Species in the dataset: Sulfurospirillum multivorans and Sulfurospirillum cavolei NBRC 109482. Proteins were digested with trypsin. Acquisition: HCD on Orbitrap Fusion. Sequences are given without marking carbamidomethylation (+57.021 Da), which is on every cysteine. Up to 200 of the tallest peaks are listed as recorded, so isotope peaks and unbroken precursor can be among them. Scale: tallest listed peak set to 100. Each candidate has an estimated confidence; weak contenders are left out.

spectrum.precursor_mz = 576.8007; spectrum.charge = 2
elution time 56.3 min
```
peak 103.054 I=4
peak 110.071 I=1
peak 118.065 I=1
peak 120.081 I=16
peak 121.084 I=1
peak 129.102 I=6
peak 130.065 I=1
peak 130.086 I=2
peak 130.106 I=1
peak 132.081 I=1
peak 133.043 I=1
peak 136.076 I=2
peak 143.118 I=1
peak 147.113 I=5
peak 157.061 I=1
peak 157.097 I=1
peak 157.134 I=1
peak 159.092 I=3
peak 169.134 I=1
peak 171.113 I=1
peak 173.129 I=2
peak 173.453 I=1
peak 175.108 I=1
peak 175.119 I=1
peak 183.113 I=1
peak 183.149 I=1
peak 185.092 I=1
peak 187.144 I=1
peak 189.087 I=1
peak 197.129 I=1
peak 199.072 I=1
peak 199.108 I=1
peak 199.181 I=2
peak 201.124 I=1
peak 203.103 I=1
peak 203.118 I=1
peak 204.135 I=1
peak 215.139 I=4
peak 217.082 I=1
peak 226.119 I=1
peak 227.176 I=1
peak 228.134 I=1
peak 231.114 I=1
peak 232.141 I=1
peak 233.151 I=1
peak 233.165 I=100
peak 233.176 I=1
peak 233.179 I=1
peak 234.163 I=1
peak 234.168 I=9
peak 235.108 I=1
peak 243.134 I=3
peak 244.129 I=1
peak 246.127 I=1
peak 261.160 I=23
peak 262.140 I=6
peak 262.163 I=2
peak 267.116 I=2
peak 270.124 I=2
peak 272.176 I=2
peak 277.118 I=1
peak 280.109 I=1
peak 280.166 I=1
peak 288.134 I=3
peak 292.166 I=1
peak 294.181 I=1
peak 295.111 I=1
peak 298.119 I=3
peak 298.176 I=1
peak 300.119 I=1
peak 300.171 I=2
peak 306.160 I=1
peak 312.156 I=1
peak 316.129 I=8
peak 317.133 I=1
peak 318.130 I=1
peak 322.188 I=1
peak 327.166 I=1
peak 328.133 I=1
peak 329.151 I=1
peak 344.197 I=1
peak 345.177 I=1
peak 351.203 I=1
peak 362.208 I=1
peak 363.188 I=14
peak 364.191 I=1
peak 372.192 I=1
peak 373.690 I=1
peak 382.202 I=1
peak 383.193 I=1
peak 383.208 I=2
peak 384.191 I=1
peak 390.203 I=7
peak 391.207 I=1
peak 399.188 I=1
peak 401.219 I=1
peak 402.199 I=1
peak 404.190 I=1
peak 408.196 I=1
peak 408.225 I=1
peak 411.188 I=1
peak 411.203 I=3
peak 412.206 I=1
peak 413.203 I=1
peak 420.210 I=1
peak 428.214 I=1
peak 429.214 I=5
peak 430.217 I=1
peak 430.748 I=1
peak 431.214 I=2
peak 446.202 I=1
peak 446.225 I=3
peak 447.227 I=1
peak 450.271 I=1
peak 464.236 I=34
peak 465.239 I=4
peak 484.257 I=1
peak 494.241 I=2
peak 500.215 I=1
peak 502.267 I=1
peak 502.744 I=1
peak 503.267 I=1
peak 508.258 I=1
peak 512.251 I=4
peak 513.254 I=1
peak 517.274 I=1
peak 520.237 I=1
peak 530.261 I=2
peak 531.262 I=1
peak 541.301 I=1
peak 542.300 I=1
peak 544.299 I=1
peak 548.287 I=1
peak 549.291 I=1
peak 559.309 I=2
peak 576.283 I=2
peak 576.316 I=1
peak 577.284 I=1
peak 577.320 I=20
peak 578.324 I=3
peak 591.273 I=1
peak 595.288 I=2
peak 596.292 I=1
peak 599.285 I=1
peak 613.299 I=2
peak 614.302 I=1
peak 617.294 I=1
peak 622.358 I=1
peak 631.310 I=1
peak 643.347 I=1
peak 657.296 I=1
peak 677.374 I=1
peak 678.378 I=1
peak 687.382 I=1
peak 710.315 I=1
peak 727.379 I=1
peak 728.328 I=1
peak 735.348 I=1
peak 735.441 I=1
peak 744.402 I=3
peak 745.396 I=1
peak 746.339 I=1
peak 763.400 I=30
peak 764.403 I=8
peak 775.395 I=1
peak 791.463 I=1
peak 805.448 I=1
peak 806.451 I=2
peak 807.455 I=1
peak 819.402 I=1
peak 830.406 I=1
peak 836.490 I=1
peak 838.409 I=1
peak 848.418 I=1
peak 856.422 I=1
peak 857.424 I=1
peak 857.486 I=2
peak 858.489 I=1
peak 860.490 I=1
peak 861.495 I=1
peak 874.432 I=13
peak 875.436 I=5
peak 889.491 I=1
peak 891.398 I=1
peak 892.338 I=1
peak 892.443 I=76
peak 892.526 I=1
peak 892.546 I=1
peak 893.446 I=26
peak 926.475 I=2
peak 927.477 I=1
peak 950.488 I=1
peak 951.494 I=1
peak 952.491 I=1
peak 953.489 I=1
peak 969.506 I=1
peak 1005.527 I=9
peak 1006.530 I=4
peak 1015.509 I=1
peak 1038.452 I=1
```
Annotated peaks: [(233.17, "a2"), (892.44, "y7"), (464.24, "y4"), (763.40, "y6"), (893.45, "y7 13C"), (261.16, "b2"), (120.08, "Imm-F"), (363.19, "y3"), (874.43, "y7-18"), (1005.53, "y8"), (764.40, "y6 13C"), (316.13, "int. EW"), (390.20, "b3"), (262.14, "y2"), (129.10, "y1-18"), (429.21, "int. IEW"), (147.11, "y1"), (875.44, "y7-18 13C"), (465.24, "y4 13C"), (215.14, "int. IT"), (1006.53, "y8 13C"), (298.12, "int. EW-18"), (159.09, "Imm-W"), (243.13, "int. IE"), (288.13, "int. EW-28"), (411.20, "int. IEW-18"), (446.23, "y4-18"), (272.18, "int. WI-28"), (262.16, "b2 13C"), (130.09, "y1-17"), (383.21, "int. WIT-18"), (300.17, "int. WI"), (530.26, "int. EWIT"), (431.21, "int. ITTD"), (559.31, "y5-18"), (345.18, "y3-18"), (364.19, "y3 13C"), (244.13, "y2-18"), (401.22, "int. WIT"), (318.13, "int. TTD"), (745.40, "y6-18"), (185.09, "int. TT-18"), (300.12, "int. TTD-18"), (121.08, "Imm-F 13C"), (531.26, "int. EWIT 13C"), (391.21, "b3 13C"), (430.22, "int. IEW 13C"), (197.13, "int. IT-18"), (317.13, "int. EW 13C"), (187.14, "int. IT-28"), (217.08, "int. TD"), (373.69, "y6-17^2+"), (362.21, "a3"), (203.10, "int. TT"), (372.19, "b3-18"), (447.23, "y4-18 13C"), (199.07, "int. TD-18"), (175.11, "int. TT-28"), (382.20, "y6^2+"), (542.30, "int. IEWI"), (502.27, "int. WITT"), (412.21, "int. IEW-18 13C"), (189.09, "int. TD-28"), (130.11, "y1-18 13C")]
Candidate: FIEWITTDK (0.99)
Formula: C55H81N11O16
Calculated mass: 1151.5863 Da
Precursor mass error: +0.5 ppm
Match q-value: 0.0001
Taxon: Sulfurospirillum multivorans